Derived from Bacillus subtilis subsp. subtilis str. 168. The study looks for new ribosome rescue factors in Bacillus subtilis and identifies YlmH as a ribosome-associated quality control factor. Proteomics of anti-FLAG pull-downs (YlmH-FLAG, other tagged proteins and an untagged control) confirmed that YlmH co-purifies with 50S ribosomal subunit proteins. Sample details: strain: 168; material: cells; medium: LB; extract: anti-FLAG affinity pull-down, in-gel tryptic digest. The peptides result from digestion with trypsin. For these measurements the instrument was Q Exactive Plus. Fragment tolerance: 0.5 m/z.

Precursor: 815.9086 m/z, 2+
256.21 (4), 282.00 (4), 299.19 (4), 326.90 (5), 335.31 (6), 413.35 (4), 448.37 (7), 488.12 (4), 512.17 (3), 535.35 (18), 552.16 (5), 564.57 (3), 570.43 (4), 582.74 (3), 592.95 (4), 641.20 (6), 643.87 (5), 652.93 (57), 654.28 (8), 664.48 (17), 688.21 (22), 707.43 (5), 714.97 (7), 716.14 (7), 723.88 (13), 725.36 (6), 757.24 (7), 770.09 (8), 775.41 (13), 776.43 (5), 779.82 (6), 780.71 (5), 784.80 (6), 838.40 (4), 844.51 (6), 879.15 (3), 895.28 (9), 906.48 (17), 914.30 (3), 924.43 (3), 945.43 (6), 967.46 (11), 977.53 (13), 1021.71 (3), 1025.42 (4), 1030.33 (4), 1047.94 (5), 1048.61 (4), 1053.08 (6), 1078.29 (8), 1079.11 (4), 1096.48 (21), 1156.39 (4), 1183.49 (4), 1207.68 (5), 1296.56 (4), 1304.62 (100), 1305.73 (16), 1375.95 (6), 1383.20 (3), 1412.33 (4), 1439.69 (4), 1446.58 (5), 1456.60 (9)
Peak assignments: y2 +C[Carbamidomethyl]R = 335.31 | y3 +L = 448.37 | y5 +ES = 664.48 | y7 +LE = 906.48 | y8 +A = 977.53 | y10 +ET = 1207.68 | y11 +P = 1304.62 | y11^2 = 652.93 | y12^2 +A = 688.21 | y13 +A = 1446.58 | y13^2 = 723.88 | b3 +ALA = 256.21 | b7 = 654.28 | b8 +A = 725.36 | b9 +L = 838.40 | b10 +E = 967.46 | b11 +E = 1096.48 | b12 +S = 1183.49 | b13 +L = 1296.56 | b14 +C[Carbamidomethyl] = 1456.60 | y6-H2O = 775.41 | b8-H2O = 707.43 | a4 = 299.19 | y4 or b6-H2O = 535.35 | y11 13C = 1305.73
Ranking:
1. ALAAPETALEESLC[Carbamidomethyl]R - 0.99
Chemical formula: C68H115N19O25S
Theoretical neutral mass: 1629.8032 Da
Mass error: -0.4 ppm
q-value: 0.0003
Measured neutral mass: 1629.803 Da
Stretches of unproven order: A1-L2, E6-T7